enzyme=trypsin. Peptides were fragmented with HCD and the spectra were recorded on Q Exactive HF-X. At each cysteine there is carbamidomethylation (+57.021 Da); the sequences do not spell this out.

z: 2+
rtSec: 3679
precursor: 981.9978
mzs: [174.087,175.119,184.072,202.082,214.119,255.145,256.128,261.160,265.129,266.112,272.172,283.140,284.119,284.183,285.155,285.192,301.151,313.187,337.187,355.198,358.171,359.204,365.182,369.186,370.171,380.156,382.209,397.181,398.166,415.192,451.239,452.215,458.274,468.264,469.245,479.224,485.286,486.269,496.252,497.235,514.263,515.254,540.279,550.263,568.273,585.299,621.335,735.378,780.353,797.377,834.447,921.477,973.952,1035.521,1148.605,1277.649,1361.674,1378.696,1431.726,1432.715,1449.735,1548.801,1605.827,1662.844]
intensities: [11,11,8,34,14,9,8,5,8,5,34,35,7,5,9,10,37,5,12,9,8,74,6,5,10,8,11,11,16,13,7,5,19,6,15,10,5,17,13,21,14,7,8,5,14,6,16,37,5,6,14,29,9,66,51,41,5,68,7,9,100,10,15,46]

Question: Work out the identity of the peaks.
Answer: 175.12 y1, 272.17 y2, 359.20 y3, 458.27 y4, 621.34 y5, 735.38 y6, 834.45 y7, 921.48 y8, 1035.52 y9, 1148.61 y10, 1277.65 y11, 1378.70 y12, 1449.74 y13, 1548.80 y14, 1605.83 y15, 1662.84 y16, 202.08 b2, 301.15 b3, 358.17 b4, 415.19 b5, 514.26 b6, 585.30 b7, 255.15 y2-NH3, 1361.67 y12-NH3, 1431.73 y13-H2O, 1432.72 y13-NH3, 184.07 b2-H2O, 283.14 b3-H2O, 397.18 b5-H2O, 398.17 b5-NH3, 496.25 b6-H2O, 497.24 b6-NH3, 568.27 b7-NH3, 797.38 b9-H2O, 174.09 a2, 486.27 a6, 214.12 int(VN), 285.16 int(GGVA), 313.19 int(VGGV)

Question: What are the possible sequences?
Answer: NSVGGVATEINSVNYVSPR
How sure: 99%
Alternative assignments: nothing close

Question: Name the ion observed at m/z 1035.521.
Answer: The annotation at m/z 1035.521 is y9, which stands for the last 9 residues (NSVNYVSPR), charge 1+.